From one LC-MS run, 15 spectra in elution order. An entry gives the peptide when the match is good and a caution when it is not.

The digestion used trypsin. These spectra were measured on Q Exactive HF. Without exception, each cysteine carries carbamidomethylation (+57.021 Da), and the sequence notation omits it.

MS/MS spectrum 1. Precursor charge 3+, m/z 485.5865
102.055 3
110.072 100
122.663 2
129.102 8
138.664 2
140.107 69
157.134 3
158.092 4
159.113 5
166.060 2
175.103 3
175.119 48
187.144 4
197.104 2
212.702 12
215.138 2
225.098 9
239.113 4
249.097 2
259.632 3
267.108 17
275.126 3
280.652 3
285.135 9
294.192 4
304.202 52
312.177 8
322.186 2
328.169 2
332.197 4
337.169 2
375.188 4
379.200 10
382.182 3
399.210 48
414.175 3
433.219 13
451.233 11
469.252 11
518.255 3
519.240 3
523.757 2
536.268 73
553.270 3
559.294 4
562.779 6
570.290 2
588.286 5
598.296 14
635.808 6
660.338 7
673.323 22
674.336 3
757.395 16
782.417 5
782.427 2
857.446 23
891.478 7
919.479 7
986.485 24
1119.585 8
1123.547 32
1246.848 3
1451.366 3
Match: (prop)-KFHEK(prop)HHSHR
ID confidence: moderate
Alternative assignments: K(prop)FHEK(prop)HHSHR [very weak]
Positional isomers that this scan does not fully resolve.
Interpreted peaks (best match): imm(E) (102.06), imm(H) (110.07), a1+ (157.13), y1-NH3+ (158.09), y1+ (175.12), internal-HS-CO (197.10), internal-HS (225.10), internal-HE-CO (239.11), internal-HE-H2O (249.10), y4-H2O++ (259.63), internal-HE (267.11), internal-HH (275.13), internal-FH (285.14), internal-K(prop)H-CO (294.19), a2+ (304.20), y2+ (312.18), internal-K(prop)H (322.19), b2+ (332.20), y5++ (337.17), y8+++ (375.19), y3-NH3+ (382.18), y3+ (399.21), internal-FHE (414.18), b6-H2O++ (451.23), b3+ (469.25), y4-H2O+ (518.26), y4-NH3+ (519.24), y4+ (536.27), y8-H2O++ (553.27), internal-HEK(prop)H (588.29), b4+ (598.30), y9++ (635.81), y5+ (673.32), b5+ (782.42), y6+ (857.45), a6+ (891.48), b6+ (919.48), y7+ (986.49), y8+ (1123.55)

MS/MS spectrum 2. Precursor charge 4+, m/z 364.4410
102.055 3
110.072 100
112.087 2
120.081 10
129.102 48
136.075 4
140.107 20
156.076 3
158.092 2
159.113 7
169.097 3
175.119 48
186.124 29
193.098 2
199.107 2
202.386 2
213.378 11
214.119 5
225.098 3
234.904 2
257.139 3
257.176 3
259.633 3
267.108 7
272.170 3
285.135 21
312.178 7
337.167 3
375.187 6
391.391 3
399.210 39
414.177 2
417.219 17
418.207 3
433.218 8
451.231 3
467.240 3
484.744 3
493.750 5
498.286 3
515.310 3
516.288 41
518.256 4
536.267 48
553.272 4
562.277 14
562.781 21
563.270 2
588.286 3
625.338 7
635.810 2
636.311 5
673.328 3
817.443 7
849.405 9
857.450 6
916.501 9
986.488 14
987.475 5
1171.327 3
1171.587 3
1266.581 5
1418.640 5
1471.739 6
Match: K(prop)FHEK(prop)HHSHR
ID confidence: moderate
Alternative assignments: (prop)-KFHEK(prop)HHSHR [very weak]
Positional isomers that this scan does not fully resolve.
Interpreted peaks (best match): imm(E) (102.06), imm(H) (110.07), imm(R-NH3) (112.09), imm(F) (120.08), y1-NH3+ (158.09), y1+ (175.12), internal-HS (225.10), internal-FH-CO (257.14), y4-H2O++ (259.63), internal-HE (267.11), internal-FH (285.14), y2+ (312.18), y5++ (337.17), y8+++ (375.19), y3+ (399.21), internal-FHE (414.18), b6-H2O++ (451.23), y7-H2O++ (484.74), y7++ (493.75), y4-H2O+ (518.26), y4+ (536.27), y8-H2O++ (553.27), y8++ (562.28), internal-HEK(prop)H (588.29), y9++ (635.81), y5+ (673.33), y6+ (857.45), y7+ (986.49)

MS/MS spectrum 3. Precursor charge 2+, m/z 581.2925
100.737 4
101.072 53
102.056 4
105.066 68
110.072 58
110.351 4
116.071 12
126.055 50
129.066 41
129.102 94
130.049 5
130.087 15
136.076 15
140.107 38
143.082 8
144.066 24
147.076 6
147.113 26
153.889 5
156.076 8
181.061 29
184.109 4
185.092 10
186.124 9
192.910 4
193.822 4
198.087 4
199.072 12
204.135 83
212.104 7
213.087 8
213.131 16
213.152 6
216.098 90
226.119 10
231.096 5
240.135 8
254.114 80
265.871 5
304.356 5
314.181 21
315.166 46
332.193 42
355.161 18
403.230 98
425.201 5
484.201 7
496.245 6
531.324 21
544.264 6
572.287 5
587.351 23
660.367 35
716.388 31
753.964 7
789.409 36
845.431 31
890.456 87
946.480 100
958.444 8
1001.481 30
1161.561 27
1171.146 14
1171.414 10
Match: SQTEEK(prop)AQGK
ID confidence: strong
Alternative assignments: n/a
Interpreted peaks: imm(Q) (101.07), imm(E) (102.06), y1-H2O+ (129.10), y1-NH3+ (130.09), y1+ (147.11), y2-H2O+ (186.12), b2-H2O+ (198.09), b2-NH3+ (199.07), y2+ (204.14), b2+ (216.10), y3-H2O+ (314.18), y3-NH3+ (315.17), y3+ (332.19), y4+ (403.23), internal-TEEK(prop) (544.26), precursor-H2O++ (572.29), y5+ (587.35), y6+ (716.39), y7+ (845.43), y8+ (946.48), b8+ (958.44)

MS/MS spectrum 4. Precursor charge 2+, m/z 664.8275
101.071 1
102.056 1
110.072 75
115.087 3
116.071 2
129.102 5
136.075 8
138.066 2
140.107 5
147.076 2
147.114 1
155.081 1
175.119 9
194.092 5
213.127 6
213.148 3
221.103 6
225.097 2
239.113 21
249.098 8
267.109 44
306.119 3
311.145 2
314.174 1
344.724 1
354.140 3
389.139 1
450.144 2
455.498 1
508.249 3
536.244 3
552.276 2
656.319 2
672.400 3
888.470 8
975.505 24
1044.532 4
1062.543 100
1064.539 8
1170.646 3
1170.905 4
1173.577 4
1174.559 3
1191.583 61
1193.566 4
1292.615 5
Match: HESSSEK(prop)K(prop)ER
ID confidence: strong
Alternative assignments: n/a
Interpreted peaks: imm(E) (102.06), imm(H) (110.07), y1+ (175.12), a2+ (239.11), b2-H2O+ (249.10), b2+ (267.11), b3+ (354.14), precursor-NH3++ (656.32), y4+ (672.40), y6+ (888.47), y7+ (975.51), y8-H2O+ (1044.53), y8+ (1062.54), y9-H2O+ (1173.58), y9-NH3+ (1174.56), y9+ (1191.58)

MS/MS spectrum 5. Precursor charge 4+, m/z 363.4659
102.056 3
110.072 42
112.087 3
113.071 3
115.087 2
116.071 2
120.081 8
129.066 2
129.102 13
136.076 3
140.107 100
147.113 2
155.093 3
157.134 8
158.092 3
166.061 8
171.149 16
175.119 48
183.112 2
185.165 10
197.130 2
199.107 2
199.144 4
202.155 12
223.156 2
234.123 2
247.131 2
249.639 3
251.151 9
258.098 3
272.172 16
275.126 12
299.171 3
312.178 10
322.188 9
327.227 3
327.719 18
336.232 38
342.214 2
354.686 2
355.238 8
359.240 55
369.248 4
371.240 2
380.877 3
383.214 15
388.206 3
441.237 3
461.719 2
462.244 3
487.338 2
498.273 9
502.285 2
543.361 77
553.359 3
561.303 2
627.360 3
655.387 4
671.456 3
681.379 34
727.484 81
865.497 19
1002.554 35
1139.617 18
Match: VVIHHK(prop)GGK(prop)AHR
ID confidence: strong
Alternative assignments: n/a
Interpreted peaks: imm(H) (110.07), imm(R-NH3) (112.09), y1-NH3+ (158.09), a2+ (171.15), y1+ (175.12), b2+ (199.14), internal-K(prop)GG (299.17), y2+ (312.18), y3+ (383.21), internal-IHH (388.21), y6+ (681.38), y7+ (865.50), y8+ (1002.55), y9+ (1139.62)

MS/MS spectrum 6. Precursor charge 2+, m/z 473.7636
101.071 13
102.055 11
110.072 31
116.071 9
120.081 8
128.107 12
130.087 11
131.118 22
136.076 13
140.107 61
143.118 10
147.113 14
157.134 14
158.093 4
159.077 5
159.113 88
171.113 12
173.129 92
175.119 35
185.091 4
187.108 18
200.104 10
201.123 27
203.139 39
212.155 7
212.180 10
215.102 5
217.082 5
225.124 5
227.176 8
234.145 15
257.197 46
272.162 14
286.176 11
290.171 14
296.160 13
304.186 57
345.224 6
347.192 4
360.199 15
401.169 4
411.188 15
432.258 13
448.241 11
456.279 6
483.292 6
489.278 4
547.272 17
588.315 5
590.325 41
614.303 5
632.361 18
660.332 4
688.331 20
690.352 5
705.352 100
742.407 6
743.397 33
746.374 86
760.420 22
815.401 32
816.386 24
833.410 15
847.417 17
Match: SVQK(prop)DVSK
ID confidence: moderate
Alternative assignments: n/a
Interpreted peaks: imm(Q) (101.07), y1-NH3+ (130.09), y1+ (147.11), a2+ (159.11), b2+ (187.11), y2+ (234.15), y4+ (448.24), y5+ (632.36), y6-H2O+ (742.41), y6-NH3+ (743.40), y6+ (760.42)

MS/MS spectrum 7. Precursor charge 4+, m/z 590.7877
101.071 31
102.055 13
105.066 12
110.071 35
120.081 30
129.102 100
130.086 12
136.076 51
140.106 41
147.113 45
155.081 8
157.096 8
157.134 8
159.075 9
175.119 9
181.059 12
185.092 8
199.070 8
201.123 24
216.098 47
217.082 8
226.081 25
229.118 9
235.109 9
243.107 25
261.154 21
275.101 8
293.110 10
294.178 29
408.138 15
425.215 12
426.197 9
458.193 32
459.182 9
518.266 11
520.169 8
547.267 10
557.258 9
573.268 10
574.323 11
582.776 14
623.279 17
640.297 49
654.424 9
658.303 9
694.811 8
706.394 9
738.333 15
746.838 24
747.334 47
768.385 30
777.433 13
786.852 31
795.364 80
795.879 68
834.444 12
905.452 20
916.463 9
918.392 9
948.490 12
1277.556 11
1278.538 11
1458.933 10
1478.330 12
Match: SQNQVTIPSQDQEHGHK(prop)ENK
ID confidence: strong
Alternative assignments: n/a
Interpreted peaks: imm(Q) (101.07), imm(E) (102.06), imm(H) (110.07), y1-H2O+ (129.10), y1-NH3+ (130.09), y1+ (147.11), b2-NH3+ (199.07), b2+ (216.10), y2+ (261.15), b4+ (458.19), internal-SQDQ (459.18), b5+ (557.26), y9-NH3++ (573.27), y4+ (574.32), b6-H2O+ (640.30), b6+ (658.30), y11-NH3++ (694.81), y12-NH3++ (738.33), y12++ (746.84), y6+ (768.39), y13-NH3++ (786.85), y13++ (795.36), y7+ (905.45), y10+ (1277.56)

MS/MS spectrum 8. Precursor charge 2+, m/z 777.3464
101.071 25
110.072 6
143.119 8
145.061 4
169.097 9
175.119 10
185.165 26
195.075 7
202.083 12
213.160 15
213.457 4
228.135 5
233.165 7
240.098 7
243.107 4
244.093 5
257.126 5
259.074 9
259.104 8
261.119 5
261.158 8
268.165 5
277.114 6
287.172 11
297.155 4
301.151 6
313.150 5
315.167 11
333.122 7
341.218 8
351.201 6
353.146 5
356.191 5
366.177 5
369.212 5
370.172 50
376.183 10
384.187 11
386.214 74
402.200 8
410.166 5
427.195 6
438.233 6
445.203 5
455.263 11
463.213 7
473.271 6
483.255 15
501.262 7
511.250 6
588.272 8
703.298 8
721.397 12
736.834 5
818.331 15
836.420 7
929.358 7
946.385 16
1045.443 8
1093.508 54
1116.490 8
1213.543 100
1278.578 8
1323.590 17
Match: QM(ox)GQPCDAYQK(prop)R
ID confidence: strong
Alternative assignments: n/a
Interpreted peaks: a1+ (101.07), y1+ (175.12), b2-NH3+ (259.07), b3+ (333.12), y5+ (721.40), y6+ (836.42), y8+ (1093.51), y10+ (1278.58)

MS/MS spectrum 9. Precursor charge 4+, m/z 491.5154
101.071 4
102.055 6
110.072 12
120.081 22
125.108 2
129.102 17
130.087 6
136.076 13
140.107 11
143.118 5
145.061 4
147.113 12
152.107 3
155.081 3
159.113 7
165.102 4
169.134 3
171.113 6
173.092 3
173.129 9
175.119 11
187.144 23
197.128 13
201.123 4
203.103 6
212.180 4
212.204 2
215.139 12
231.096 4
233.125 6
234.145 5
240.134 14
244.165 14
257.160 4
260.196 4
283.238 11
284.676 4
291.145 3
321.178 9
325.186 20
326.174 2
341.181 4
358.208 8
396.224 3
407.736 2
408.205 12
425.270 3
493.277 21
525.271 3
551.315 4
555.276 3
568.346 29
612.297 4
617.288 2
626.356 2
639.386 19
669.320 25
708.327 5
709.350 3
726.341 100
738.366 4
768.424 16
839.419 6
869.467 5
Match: LSPQDQGDYGTVKEALLK isolated at M+1
ID confidence: weak
Alternative assignments: n/a
Interpreted peaks: imm(Q) (101.07), imm(E) (102.06), y1-H2O+ (129.10), y1-NH3+ (130.09), imm(Y) (136.08), y1+ (147.11), a2+ (173.13), y3++ (187.14), b2+ (201.12), y2+ (260.20), b6+ (669.32), b7-H2O+ (708.33), b7+ (726.34)

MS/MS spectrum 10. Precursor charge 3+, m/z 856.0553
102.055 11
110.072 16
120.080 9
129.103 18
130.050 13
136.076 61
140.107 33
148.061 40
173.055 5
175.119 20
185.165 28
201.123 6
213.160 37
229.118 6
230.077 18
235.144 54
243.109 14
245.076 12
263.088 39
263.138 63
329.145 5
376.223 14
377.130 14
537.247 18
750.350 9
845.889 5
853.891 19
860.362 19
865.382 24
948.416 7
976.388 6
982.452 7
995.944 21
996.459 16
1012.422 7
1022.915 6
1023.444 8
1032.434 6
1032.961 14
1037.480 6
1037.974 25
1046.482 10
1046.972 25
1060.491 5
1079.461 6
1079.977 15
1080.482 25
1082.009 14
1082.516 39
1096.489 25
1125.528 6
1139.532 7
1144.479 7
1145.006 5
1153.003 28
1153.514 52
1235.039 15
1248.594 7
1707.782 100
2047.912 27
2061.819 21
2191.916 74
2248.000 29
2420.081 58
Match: no reliable match

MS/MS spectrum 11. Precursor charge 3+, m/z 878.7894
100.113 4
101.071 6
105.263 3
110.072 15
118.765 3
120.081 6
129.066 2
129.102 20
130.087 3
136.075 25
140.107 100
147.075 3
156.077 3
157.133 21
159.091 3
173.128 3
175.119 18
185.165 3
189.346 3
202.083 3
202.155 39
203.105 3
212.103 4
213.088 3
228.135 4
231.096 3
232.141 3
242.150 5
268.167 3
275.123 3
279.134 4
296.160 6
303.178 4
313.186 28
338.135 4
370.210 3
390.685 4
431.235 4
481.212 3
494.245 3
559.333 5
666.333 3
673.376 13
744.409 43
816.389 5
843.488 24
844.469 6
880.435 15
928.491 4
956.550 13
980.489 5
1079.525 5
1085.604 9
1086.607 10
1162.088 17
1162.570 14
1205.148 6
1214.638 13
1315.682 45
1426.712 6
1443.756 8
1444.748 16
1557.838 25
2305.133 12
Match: K(prop)QGGSQSSYVLQTEELVANKQQR
ID confidence: moderate
Alternative assignments: (prop)-KQGGSQSSYVLQTEELVANKQQR [very weak]
Positional isomers that this scan does not fully resolve.
Interpreted peaks (best match): imm(Q) (101.07), imm(Y) (136.08), a1+ (157.13), y1+ (175.12), internal-GGS (202.08), internal-TE-H2O (213.09), internal-TE (231.10), internal-LQ (242.15), b2-NH3+ (296.16), y2+ (303.18), b2+ (313.19), internal-SSY (338.14), b3+ (370.21), y3+ (431.24), y4+ (559.33), y5+ (673.38), y6+ (744.41), b8+ (816.39), y7+ (843.49), y8+ (956.55), y9+ (1085.60), y9+ M+1 (1086.61), y10+ (1214.64), y11+ (1315.68), y12-NH3+ (1426.71), y12+ (1443.76), y21-NH3+ (2305.13)

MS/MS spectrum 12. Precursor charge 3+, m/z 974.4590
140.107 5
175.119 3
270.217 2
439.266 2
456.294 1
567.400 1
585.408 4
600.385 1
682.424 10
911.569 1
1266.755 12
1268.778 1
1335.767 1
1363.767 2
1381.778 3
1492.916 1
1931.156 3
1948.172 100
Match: TESDQACGTMDTVDIANNSTLGK(prop)PK(prop)R
ID confidence: very weak
Alternative assignments: n/a
Interpreted peaks: y1+ (175.12), y3-NH3+ (439.27), y3+ (456.29), y7+ (911.57)

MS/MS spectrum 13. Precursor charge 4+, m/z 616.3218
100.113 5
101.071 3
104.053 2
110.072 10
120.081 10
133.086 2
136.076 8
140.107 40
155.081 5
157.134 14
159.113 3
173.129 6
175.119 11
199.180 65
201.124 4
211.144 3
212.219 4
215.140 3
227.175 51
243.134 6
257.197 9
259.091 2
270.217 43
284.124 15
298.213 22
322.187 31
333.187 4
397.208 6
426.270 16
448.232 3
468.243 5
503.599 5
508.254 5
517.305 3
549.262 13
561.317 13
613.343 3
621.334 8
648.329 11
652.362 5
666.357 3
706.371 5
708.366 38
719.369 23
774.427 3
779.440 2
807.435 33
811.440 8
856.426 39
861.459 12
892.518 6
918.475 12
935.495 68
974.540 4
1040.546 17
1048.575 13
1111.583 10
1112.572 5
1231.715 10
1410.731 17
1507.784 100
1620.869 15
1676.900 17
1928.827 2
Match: unknown

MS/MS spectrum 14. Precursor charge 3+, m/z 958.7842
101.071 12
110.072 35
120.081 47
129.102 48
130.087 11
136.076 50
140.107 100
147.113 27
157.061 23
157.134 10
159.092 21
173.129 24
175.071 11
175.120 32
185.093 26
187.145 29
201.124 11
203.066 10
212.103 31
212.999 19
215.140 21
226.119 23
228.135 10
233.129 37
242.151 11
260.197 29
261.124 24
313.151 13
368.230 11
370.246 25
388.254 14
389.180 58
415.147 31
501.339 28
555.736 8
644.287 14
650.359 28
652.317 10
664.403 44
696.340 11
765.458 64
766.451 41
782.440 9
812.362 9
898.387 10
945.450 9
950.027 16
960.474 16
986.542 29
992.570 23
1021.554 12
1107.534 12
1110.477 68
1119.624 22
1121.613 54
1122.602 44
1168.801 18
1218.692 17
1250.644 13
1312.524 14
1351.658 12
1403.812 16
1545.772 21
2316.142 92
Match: SDPSDDTKGFFDPNTEENLTYLQLK
ID confidence: strong
Alternative assignments: n/a
Interpreted peaks: imm(Q) (101.07), imm(F) (120.08), y1-H2O+ (129.10), y1-NH3+ (130.09), imm(Y) (136.08), y1+ (147.11), a2+ (175.07), b2+ (203.07), y2+ (260.20), internal-PNT (313.15), y3-H2O+ (370.25), y3+ (388.25), internal-DPSD (415.15), y4+ (501.34), internal-PSDDTK (644.29), y5+ (664.40), y6+ (765.46), y8+ (992.57), y9+ (1121.61), y10+ (1250.64), b12+ (1312.52), y13-NH3+ (1545.77)

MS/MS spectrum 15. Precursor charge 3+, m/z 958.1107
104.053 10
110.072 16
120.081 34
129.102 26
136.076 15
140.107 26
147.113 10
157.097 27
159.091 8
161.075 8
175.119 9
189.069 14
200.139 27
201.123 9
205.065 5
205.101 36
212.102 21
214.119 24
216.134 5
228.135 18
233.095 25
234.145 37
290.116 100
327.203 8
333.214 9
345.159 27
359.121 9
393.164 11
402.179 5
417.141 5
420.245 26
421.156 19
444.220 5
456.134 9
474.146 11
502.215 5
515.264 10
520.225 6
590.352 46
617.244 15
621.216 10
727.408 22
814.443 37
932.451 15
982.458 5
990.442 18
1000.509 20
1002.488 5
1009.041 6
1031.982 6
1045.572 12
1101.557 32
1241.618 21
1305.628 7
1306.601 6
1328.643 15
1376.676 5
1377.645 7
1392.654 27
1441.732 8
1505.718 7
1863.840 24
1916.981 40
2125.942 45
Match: TMGMVNIFNGDADLSGM(ox)TWSHGLSVSK isolated at M+1
ID confidence: weak
Alternative assignments: TMGMVNIFN(deam)GDADLSGM(ox)TWSHGLSVSK [weak]
Either deamidation, or the instrument picked a heavier isotope.
Interpreted peaks (best match): imm(M) (104.05), imm(H) (110.07), imm(F) (120.08), y1-H2O+ (129.10), y1+ (147.11), imm(W) (159.09), internal-MG-CO (161.08), internal-MG (189.07), internal-NI-CO (200.14), internal-LS (201.12), internal-GM(ox) (205.07), a2+ (205.10), internal-VN (214.12), y2-H2O+ (216.13), internal-NI (228.14), b2+ (233.10), y2+ (234.15), b3+ (290.12), internal-VNI (327.20), y3+ (333.21), internal-MVN (345.16), internal-GDAD (359.12), a4+ (393.16), internal-GMVN (402.18), y4+ (420.25), b4+ (421.16), b5-H2O+ (502.22), b5+ (520.23), y6+ (590.35), b6-NH3+ (617.24), y7+ (727.41), y8+ (814.44), b9-H2O+ (990.44), y9+ (1000.51), y10+ (1101.56), y12-CH4SO+ (1241.62), y12+ (1305.63), y13+ (1392.65), y14-CH4SO+ (1441.73), y14+ (1505.72), y18+ (1863.84)